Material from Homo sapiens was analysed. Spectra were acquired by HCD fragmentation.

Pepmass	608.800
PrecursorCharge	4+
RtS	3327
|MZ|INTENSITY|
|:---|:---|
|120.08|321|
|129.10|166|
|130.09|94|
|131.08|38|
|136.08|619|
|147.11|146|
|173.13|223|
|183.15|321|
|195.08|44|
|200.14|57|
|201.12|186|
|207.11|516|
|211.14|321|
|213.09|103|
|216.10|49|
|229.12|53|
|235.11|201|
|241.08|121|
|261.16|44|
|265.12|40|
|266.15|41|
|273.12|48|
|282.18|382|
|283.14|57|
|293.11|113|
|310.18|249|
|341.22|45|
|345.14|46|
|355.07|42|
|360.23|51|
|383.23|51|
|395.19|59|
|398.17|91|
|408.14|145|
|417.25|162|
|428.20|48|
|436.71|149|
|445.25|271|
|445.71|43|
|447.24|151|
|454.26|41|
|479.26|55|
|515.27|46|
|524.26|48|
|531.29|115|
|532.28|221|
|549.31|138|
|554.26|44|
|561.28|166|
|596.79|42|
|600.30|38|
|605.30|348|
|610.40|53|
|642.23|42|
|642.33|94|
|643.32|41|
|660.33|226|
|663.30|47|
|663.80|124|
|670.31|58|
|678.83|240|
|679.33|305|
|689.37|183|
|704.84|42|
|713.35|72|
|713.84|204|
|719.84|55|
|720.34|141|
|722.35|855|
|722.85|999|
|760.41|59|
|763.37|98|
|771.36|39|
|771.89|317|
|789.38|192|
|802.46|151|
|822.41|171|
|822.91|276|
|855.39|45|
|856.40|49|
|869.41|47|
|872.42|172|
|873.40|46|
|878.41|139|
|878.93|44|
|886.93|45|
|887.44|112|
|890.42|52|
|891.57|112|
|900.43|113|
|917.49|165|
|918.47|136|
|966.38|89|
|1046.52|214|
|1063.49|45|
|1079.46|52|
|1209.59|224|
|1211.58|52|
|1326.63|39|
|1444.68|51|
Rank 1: PLAYSQETVSFYEDLKNHYK - confident, 99%
Monoisotopic mass: 2431.1696 Da; Explained intensity: 78%; Protein: Multiple inositol polyphosphate phosphatase 1 (MINPP1, Q9UNW1); Protein positions: 444-463; Measured neutral mass: 2431.171 Da; Order taken from the database: P1-L2
Ion assignments: 147.11 (y1), 310.18 (y2), 447.24 (y3), 561.28 (y4), 689.37 (y5), 802.46 (y6), 917.49 (y7), 1046.52 (y8), 1209.59 (y9), 605.30 (y9^2), 678.83 (y10^2), 722.35 (y11^2), 771.89 (y12^2), 822.41 (y13^2), 886.93 (y14^2), 211.14 (b2), 282.18 (b3), 445.25 (b4), 532.28 (b5), 660.33 (b6), 789.38 (b7), 890.42 (b8), 129.10 (y1-H2O), 130.09 (y1-NH3), 596.79 (y9-NH3^2), 670.31 (y10-NH3^2), 713.35 (y11-H2O^2), 713.84 (y11-NH3^2), 763.37 (y12-NH3^2), 878.41 (y14-NH3^2), 642.33 (b6-H2O), 643.32 (b6-NH3), 771.36 (b7-H2O), 872.42 (b8-H2O), 873.40 (b8-NH3), 183.15 (a2), 417.25 (a4), 173.13 (internal TV-CO), 201.12 (internal TV), 207.11 (internal AY-CO), 216.10 (internal SQ), 229.12 (internal DL), 235.11 (internal AY), 265.12 (internal YE-CO), 293.11 (internal YE), 345.14 (internal SQE), 398.17 (internal SFY), 408.14 (internal YED), 120.08 (Imm-F), 136.08 (Imm-Y), 679.33 (y10^2 iso1), 722.85 (y11^2 iso1), 822.91 (y13^2 iso1)